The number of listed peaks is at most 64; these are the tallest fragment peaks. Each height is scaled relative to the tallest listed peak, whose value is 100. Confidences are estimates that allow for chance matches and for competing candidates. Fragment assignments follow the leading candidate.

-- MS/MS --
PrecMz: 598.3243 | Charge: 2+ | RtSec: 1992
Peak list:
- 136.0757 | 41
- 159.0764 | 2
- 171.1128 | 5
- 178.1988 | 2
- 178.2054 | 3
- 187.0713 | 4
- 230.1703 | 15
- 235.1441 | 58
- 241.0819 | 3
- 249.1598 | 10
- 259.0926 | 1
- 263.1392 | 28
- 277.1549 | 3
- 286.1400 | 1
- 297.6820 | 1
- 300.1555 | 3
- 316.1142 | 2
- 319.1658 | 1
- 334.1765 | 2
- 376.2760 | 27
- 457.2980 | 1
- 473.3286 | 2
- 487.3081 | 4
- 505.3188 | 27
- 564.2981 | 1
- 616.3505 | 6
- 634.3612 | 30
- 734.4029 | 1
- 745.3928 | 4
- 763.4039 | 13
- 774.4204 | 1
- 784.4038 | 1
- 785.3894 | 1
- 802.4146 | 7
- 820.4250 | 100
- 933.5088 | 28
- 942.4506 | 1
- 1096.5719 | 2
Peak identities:
m/z 136.0757: immonium Y
m/z 159.0764: GE-28 internal
m/z 171.1128: IG internal
m/z 187.0713: GE internal
m/z 230.1703: intact tag
m/z 235.1441: a2
m/z 241.0819: EE-18 internal
m/z 249.1598: YI-28 internal
m/z 259.0926: EE internal
m/z 263.1392: b2
m/z 277.1549: YI internal
m/z 300.1555: IGE internal
m/z 316.1142: GEE internal
m/z 334.1765: YIG internal
m/z 376.2760: y1
m/z 487.3081: y2-18
m/z 505.3188: y2
m/z 616.3505: y3-18
m/z 634.3612: y3
m/z 745.3928: y4-18
m/z 763.4039: y4
m/z 802.4146: y5-18
m/z 820.4250: y5
m/z 933.5088: y6
m/z 1096.5719: y7
Peptide candidates:
  VYIGEEEK[TMT6plex]	99%
Modifications: a TMT 6/10/11-plex tag on K8
Share of listed intensity explained: 96%
Bond coverage: 7 of 7
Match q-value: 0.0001
Protein match: Phosphatidylinositol 5-phosphate 4-kinase type-2 gamma (Pip4k2c, Q91XU3)
Organism: Mus musculus

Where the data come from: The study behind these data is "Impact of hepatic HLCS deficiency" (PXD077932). Species: Mus musculus. Recorded for this sample: run type: fraction series; material: liver; genotype: Hlcs floxed; time: 24 h fasted; tmt mix: eGFP-injected control and iCre-injected Hlcs liver knockout; fraction: 4. Digested with trypsin. Spectra were acquired by HCD fragmentation; the instrument was Orbitrap Fusion Lumos.